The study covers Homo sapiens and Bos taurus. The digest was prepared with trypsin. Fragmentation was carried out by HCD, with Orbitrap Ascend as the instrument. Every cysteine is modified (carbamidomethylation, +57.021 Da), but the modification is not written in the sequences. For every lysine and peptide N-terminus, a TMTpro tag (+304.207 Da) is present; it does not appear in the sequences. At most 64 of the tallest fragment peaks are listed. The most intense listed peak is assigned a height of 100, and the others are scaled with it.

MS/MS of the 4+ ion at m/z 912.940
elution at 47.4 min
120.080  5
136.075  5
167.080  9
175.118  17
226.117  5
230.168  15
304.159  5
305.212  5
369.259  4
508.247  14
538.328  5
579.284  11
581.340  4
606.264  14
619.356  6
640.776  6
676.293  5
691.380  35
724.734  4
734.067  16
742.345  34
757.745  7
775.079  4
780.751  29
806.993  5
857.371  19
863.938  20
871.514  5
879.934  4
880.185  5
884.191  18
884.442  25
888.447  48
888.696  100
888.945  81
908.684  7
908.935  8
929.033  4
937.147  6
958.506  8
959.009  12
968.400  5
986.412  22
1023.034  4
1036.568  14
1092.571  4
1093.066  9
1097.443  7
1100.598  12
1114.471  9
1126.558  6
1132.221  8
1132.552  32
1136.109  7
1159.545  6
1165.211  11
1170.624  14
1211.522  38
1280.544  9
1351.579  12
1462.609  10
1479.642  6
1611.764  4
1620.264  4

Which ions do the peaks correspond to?
175.118 y1
304.159 y2
226.117 y3++
508.247 y4
579.284 y5
742.345 y6
857.371 y7
986.412 y8
1114.471 y9
1211.522 y10
606.264 y10++
369.259 b1++
806.993 b6++
538.328 b6+++
871.514 b7++
581.340 b7+++
619.356 b8+++
1036.568 b10++
691.380 b10+++
1100.598 b11++
734.067 b11+++
1136.109 b12++
757.745 b12+++
888.447 b15+++
968.400 y8-H2O
1097.443 y9-NH3
1280.544 y11-H3PO4
640.776 y11-H3PO4++
1351.579 y12-H3PO4
676.293 y12-H3PO4++
1479.642 y13-H3PO4
1170.624 b13-H3PO4++
908.684 precursor-NH3++++
120.080 F immonium
136.075 Y immonium
305.212 tag ion
908.935 precursor-NH3++++ 13C

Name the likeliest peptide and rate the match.
KNEKAEENTDQAS(ph)PQEDYAGFER (prob. 0.99)

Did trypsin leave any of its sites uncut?
Yes, 2: after K1 and K4.